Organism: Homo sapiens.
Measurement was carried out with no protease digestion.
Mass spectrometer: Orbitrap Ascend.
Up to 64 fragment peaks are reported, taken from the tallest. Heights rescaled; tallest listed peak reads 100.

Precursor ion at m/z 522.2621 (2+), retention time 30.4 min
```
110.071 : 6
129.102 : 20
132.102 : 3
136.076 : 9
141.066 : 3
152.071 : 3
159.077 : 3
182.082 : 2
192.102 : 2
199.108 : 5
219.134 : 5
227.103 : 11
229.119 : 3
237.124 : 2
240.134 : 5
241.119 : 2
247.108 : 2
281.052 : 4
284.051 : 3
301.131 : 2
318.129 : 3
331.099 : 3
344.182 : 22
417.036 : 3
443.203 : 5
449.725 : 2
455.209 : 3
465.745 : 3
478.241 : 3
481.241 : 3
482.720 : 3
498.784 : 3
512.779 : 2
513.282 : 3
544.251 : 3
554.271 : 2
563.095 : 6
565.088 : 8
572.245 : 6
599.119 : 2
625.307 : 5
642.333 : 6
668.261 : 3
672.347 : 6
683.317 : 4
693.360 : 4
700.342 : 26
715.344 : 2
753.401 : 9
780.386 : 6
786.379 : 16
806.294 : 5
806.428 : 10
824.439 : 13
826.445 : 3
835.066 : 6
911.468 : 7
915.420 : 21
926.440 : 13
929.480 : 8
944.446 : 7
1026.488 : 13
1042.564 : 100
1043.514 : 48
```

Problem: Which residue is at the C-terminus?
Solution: That is valine (V).

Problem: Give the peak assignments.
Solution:
344.182 y3
481.241 y4
715.344 y6
786.379 y7
915.420 y8
700.342 b6
926.440 b8
229.119 y2-H2O
240.134 b2-H2O
241.119 b2-NH3
192.102 b4-NH3++
683.317 b6-NH3
455.209 b8-NH3++
672.347 a6
1043.514 precursor
443.203 internal AAYH
110.071 imm H
136.076 imm Y

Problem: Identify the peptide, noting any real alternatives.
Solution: KEAAYHPEV
Assignment confidence: 99%
Close rivals: none

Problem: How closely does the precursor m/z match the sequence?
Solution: Since the calculated m/z is 522.2615, the error works out to +1.2 ppm.

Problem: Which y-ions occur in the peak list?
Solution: y3, y4, y6, y7 and y8.

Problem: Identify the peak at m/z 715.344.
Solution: At m/z 715.344: y6, corresponding to the last 6 residues (AYHPEV), charge 1+.

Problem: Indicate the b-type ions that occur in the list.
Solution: b6 and b8.